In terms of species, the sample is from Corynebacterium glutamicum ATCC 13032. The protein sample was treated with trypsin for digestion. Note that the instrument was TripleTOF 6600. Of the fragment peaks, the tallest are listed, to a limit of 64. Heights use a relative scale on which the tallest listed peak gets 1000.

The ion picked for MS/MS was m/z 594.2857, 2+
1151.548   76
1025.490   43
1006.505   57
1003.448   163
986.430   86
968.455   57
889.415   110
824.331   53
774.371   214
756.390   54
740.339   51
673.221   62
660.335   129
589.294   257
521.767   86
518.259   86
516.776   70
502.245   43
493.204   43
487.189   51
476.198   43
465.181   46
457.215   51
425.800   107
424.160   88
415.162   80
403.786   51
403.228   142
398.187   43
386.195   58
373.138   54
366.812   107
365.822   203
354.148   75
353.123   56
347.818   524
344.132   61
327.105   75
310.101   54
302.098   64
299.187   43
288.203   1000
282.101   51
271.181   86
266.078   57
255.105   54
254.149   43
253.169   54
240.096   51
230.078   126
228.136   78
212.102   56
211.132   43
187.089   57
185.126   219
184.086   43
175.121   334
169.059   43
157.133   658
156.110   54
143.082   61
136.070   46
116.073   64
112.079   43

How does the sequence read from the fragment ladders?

The precursor sits at m/z 594.2857 with charge 2+, so the neutral mass is 1186.557 Da.

y ions: C-terminus first, starting mass water plus a proton (19.018):
y1 175.121: +156.103 = R
y2 288.203: +113.082 = L/I
y3 403.228: +115.025 = D
y4 518.259: +115.031 = D
y5 589.294: +71.035 = A
y6 660.335: +71.041 = A
y7 774.371: +114.036 = N
y8 889.415: +115.044 = D
y9 1003.448: +114.033 = N
MH+ - last y ion: 184.12 = a gap, perhaps A + L/I

The steps fix <gap 184.12>NDNAADDLR, where a mass stands for residues that they leave open. L is written for L/I.

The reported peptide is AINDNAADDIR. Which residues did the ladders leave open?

The gap of 184.12 is AI, calculated 184.121.
Total: 1186.558 Da calculated, 1186.557 Da from the precursor.

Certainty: 99%
Fragment assignments: 288.203 = y2 | 157.133 = a2 | 175.121 = y1 | 589.294 = y5 | 185.126 = b2 | 774.371 = y7 | 1003.448 = y9 | 403.228 = y3 | 660.335 = y6 | 230.078 = internal-ND | 889.415 = y8 | 271.181 = a3 | 518.259 = y4 | 986.430 = y9-NH3 | 228.136 = internal-IN | 302.098 = internal-ADD | 143.082 = internal-AA | 373.138 = internal-AADD